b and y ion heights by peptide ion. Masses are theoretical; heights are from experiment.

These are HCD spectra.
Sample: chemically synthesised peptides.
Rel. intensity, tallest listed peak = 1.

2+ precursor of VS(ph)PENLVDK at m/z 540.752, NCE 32
- 147.1128 → 0.29 y1
- 262.1397 → 0.54 y2
- 267.0740 → 0.48 b2
- 361.2082 → 0.32 y3
- 407.7189 → 0.53 y7 2+
- 474.2922 → 0.20 y4
- 588.3351 → 0.55 y5
- 717.3777 → 0.72 y6
- 814.4305 → 1.00 y7
- 981.4289 → 0.07 y8

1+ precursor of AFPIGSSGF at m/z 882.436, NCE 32
- 166.0863 → 0.05 y1
- 219.1128 → 0.15 b2
- 223.1077 → 0.08 y2
- 310.1397 → 0.12 y3
- 316.1656 → 0.28 b3
- 397.1718 → 0.02 y4
- 429.2496 → 0.02 b4
- 454.1932 → 0.14 y5
- 486.2711 → 0.05 b5
- 567.2773 → 0.08 y6
- 573.3031 → 0.04 b6
- 664.3301 → 1.00 y7
- 717.3566 → 0.01 b8
- 811.3985 → 0.04 y8

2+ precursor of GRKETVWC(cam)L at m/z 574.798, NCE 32
- 132.1019 → 0.08 y1
- 214.1299 → 0.05 b2
- 292.1326 → 1.00 y2
- 336.1954 → 0.03 b6 2+
- 342.2248 → 0.05 b3
- 429.2350 → 0.21 b7 2+
- 471.2674 → 0.10 b4
- 478.2119 → 0.13 y3
- 509.2504 → 0.46 b8 2+
- 572.3151 → 0.19 b5
- 671.3835 → 0.71 b6
- 857.4628 → 0.95 b7
- 1017.4935 → 0.05 b8

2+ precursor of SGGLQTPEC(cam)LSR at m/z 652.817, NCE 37
- 145.0608 → 0.09 b2
- 175.1190 → 0.12 y1
- 202.0822 → 0.45 b3
- 262.1510 → 0.09 y2
- 315.1663 → 0.12 b4
- 375.2350 → 0.05 y3
- 381.1842 → 0.10 y6 2+
- 443.2249 → 0.02 b5
- 535.2657 → 0.19 y4
- 544.2725 → 0.02 b6
- 664.3083 → 0.07 y5
- 761.3610 → 1.00 y6
- 862.4088 → 0.40 y7
- 990.4673 → 0.24 y8
- 1103.5514 → 0.01 y9

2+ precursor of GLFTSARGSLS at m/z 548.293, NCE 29
- 106.0499 → 0.07 y1
- 171.1128 → 0.16 b2
- 219.1339 → 0.05 y2
- 318.1812 → 0.09 b3
- 419.2289 → 0.09 b4
- 463.2405 → 0.08 y9 2+
- 519.2885 → 0.06 y5
- 590.3256 → 0.25 y6
- 677.3577 → 0.77 y7
- 733.3992 → 0.07 b7
- 778.4053 → 1.00 y8
- 877.4526 → 0.19 b9
- 925.4738 → 0.61 y9
- 990.5367 → 0.08 b10

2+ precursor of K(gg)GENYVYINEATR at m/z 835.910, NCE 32
- 175.1190 → 0.08 y1
- 276.1666 → 0.04 y2
- 300.1666 → 0.10 b2
- 347.2037 → 0.12 y3
- 429.2092 → 0.20 b3
- 476.2463 → 0.09 y4
- 543.2521 → 0.07 b4
- 590.2892 → 0.32 y5
- 703.3734 → 0.33 y6
- 706.3155 → 0.12 b5
- 805.3839 → 0.11 b6
- 866.4366 → 1.00 y7
- 965.5051 → 0.65 y8
- 968.4472 → 0.03 b7
- 1081.5312 → 0.02 b8
- 1128.5684 → 0.38 y9
- 1242.6113 → 0.33 y10
- 1371.6539 → 0.19 y11
- 1428.6754 → 0.26 y12

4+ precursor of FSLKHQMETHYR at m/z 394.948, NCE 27
- 175.1190 → 0.13 y1
- 235.1077 → 0.06 b2
- 238.1242 → 0.13 y3 2+
- 288.6481 → 0.18 y4 2+
- 338.1823 → 0.24 y2
- 353.1694 → 0.03 y5 2+
- 367.8347 → 0.10 y8 3+
- 371.2057 → 0.02 b6 2+
- 410.5330 → 0.17 y9 3+
- 418.6896 → 0.06 y6 2+
- 448.2277 → 0.23 y10 3+
- 475.2412 → 0.18 y3
- 477.2383 → 1.00 y11 3+
- 482.7189 → 0.06 y7 2+
- 501.2473 → 0.04 b8 2+
- 551.2484 → 0.62 y8 2+
- 576.2889 → 0.20 y4
- 615.2958 → 0.33 y9 2+
- 671.8379 → 0.03 y10 2+
- 705.3315 → 0.15 y5
- 836.3719 → 0.12 y6
- 964.4305 → 0.10 y7

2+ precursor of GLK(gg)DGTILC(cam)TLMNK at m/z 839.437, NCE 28
- 147.1128 → 0.13 y1
- 261.1557 → 0.32 y2
- 392.1962 → 0.23 y3
- 413.2507 → 0.81 b3
- 505.2803 → 0.10 y4
- 528.2776 → 0.22 b4
- 585.2991 → 0.07 b5
- 606.3279 → 0.20 y5
- 686.3468 → 0.13 b6
- 754.3840 → 0.84 y12 2+
- 766.3586 → 0.49 y6
- 799.4308 → 0.22 b7
- 810.9260 → 0.23 y13 2+
- 879.4427 → 0.55 y7
- 912.5149 → 0.18 b8
- 992.5267 → 0.38 y8
- 1093.5745 → 0.30 y9
- 1150.5958 → 0.80 y10
- 1265.6228 → 1.00 y11
- 1286.6772 → 0.13 b11
- 1507.7607 → 0.09 y12

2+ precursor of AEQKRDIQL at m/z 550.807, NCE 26
- 132.1019 → 0.04 y1
- 201.0870 → 0.34 b2
- 260.1605 → 0.26 y2
- 329.1456 → 0.11 b3
- 364.6879 → 0.07 b6 2+
- 373.2445 → 0.11 y3
- 421.2299 → 0.11 b7 2+
- 450.7667 → 0.67 y7 2+
- 485.2592 → 1.00 b8 2+
- 515.2880 → 0.18 y8 2+
- 613.3416 → 0.04 b5
- 644.3726 → 0.18 y5
- 728.3686 → 0.38 b6
- 772.4676 → 0.21 y6
- 841.4526 → 0.55 b7
- 900.5261 → 0.26 y7
- 969.5112 → 0.07 b8

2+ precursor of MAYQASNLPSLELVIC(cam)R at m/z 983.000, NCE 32
- 175.1190 → 0.08 y1
- 203.0849 → 0.08 b2
- 335.1496 → 0.07 y2
- 366.1482 → 0.09 b3
- 448.2337 → 0.10 y3
- 494.2068 → 0.05 b4
- 547.3021 → 0.05 y4
- 565.2439 → 0.04 b5
- 660.3862 → 0.05 y5
- 789.4287 → 0.05 y6
- 879.4029 → 0.06 b8
- 902.5128 → 0.02 y7
- 989.5448 → 0.03 y8
- 1086.5975 → 1.00 y9
- 1199.6816 → 0.17 y10
- 1313.7246 → 0.12 y11
- 1400.7566 → 0.23 y12
- 1471.7937 → 0.20 y13
- 1599.8523 → 0.04 y14

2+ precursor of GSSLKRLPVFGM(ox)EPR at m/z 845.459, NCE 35
- 175.1190 → 0.11 y1
- 232.0928 → 0.03 b3
- 272.1717 → 1.00 y2
- 345.1768 → 0.02 b4
- 401.2143 → 0.04 y3
- 629.3729 → 0.10 b6
- 742.4570 → 0.05 b7
- 938.5782 → 0.04 b9
- 948.4608 → 0.06 y8
- 1061.5448 → 0.03 y9
- 1085.6466 → 0.02 b10
- 1142.6681 → 0.02 b11
- 1418.7461 → 0.04 b13